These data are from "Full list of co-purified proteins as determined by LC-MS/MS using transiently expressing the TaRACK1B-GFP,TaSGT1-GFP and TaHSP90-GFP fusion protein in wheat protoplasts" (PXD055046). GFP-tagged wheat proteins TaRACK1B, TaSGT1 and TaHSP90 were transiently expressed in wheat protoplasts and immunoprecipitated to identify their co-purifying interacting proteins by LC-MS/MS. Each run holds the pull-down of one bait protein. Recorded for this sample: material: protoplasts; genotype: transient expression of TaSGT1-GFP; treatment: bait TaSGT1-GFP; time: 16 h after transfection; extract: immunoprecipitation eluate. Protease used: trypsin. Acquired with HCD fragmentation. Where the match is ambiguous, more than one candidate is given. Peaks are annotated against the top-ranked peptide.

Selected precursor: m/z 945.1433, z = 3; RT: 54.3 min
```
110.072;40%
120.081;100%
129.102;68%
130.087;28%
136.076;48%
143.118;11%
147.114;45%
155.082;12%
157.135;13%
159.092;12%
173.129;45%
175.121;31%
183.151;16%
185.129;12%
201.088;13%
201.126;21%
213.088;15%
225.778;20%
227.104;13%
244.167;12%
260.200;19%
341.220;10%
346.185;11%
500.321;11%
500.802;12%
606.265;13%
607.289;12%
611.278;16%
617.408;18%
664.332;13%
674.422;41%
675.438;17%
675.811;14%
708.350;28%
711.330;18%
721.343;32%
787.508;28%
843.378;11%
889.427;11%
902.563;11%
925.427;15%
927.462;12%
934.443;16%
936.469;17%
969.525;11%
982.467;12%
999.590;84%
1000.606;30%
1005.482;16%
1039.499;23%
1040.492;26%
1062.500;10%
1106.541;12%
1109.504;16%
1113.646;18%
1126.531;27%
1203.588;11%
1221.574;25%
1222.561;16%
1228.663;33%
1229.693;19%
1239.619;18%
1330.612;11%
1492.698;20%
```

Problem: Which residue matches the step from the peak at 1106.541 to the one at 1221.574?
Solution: The spacing of 115.033 matches aspartate (D), whose residue mass is 115.027.

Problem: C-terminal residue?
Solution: Lysine (K).

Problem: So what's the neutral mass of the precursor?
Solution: 2832.408 Da, from (m/z − 1.00728) × 3.

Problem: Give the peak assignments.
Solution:
y1 147.114
y2 260.200
y5 617.408
y6 674.422
y7 787.508
y9 999.590
y10 1113.646
y11 1228.663
b2 201.126
b7 708.350
b9 934.443
b10 1005.482
b11 1106.541
b12 1221.574
b12²⁺ 611.278
b13²⁺ 675.811
b14²⁺ 711.330
b15 1492.698
y1-H2O 129.102
y1-NH3 130.087
b24-NH3²⁺ 1222.561
a2 173.129
int. GP 155.082
int. AL-CO 157.135
int. AL 185.129
int. EA 201.088
int. PD 213.088
int. PE 227.104
Imm-H 110.072
Imm-F 120.081

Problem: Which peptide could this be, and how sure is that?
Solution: SLGQGQHPEATDEAALDNPDLGPFLLK
Estimated probability: 90%
Competing matches: none in contention

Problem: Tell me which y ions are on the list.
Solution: y1, y2, y5, y6, y7, y9, y10 and y11.